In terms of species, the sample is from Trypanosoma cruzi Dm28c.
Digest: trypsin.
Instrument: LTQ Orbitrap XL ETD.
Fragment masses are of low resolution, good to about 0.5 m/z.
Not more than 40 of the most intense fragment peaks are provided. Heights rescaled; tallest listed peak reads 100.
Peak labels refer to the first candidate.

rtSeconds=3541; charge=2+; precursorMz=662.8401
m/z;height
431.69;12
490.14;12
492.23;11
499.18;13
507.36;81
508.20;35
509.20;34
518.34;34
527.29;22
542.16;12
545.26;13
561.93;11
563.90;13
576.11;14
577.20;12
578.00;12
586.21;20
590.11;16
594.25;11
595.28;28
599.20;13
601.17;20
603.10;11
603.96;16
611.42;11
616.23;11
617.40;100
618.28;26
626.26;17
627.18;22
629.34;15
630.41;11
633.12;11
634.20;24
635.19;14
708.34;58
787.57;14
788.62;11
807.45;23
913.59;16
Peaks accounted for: 507.36 -> y9++ | 518.34 -> y4 | 595.28 -> b6 | 617.40 -> y5 | 618.28 -> y5 M+1 | 708.34 -> b7 | 787.57 -> y7 | 807.45 -> b8
Sequence: (pyro)-QAEPEGLVTELR (90%)
PTMs: cyclisation to pyroglutamate on the N-terminus
Formula: C57H93N15O21
Calculated mass: 1323.6670 Da
Error: -1.1 ppm
Share of listed intensity explained: 42%
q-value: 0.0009
Protein: Uncharacterized protein (TCDM_05596, V5DEL8)
Location: 422-433
Species: Trypanosoma cruzi
Neutral mass: 1323.666 Da